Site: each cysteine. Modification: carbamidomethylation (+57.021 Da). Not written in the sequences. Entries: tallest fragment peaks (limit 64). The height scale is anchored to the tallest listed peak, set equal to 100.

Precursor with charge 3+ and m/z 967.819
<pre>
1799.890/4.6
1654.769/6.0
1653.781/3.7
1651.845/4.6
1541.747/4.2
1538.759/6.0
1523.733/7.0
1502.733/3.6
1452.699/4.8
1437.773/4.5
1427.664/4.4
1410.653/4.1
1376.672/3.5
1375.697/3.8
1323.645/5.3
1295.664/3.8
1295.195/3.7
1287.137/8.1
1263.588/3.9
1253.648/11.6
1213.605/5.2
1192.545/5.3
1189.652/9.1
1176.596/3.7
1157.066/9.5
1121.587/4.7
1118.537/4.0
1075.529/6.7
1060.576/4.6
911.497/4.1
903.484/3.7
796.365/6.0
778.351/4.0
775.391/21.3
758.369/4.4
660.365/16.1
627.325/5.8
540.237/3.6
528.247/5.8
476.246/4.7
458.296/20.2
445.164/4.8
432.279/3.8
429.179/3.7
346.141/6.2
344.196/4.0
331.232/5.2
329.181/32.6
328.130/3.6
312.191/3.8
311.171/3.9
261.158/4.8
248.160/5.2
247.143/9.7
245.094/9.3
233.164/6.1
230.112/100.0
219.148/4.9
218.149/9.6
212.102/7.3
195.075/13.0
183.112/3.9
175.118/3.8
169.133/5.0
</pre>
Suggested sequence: TQVFLYEADTDRLVEAFKN[+0.9840]NNTIAK, 0.90; else TQVFLYEADTDRLVEAFKNNN[+0.9840]TIAK, 0.05
Same sequence; the site is what is uncertain.
Formula: C129H201N33O43
Bond coverage: 12 of 24
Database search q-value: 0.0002
Protein: Aconitase (Fjoh_1951, A5FII7)
Protein positions: 126-150
Organism: Flavobacterium johnsoniae
Precursor neutral mass: 2900.435 Da
Residues whose order the peaks leave open: T1-Q2, E7-E15, A16-F17, A24-K25
Marked peaks for the first candidate:
212.102,b2-H2O
218.149,y2
219.148,internal VF-CO
230.112,b2
233.164,internal FL-CO
247.143,internal VF
261.158,internal FL
311.171,b3-H2O
329.181,b3
331.232,y3
432.279,y4
445.164,internal N[+0.9840]NNT
476.246,b4
660.365,y6
758.369,y7-NH3
775.391,y7
903.484,y8
1075.529,y19++
1121.587,y10
1157.066,y20++
1213.605,y21++
1287.137,y22++

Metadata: Biological source: Flavobacterium johnsoniae UW101. Digestion protease: trypsin. Data acquired on Orbitrap Fusion Lumos.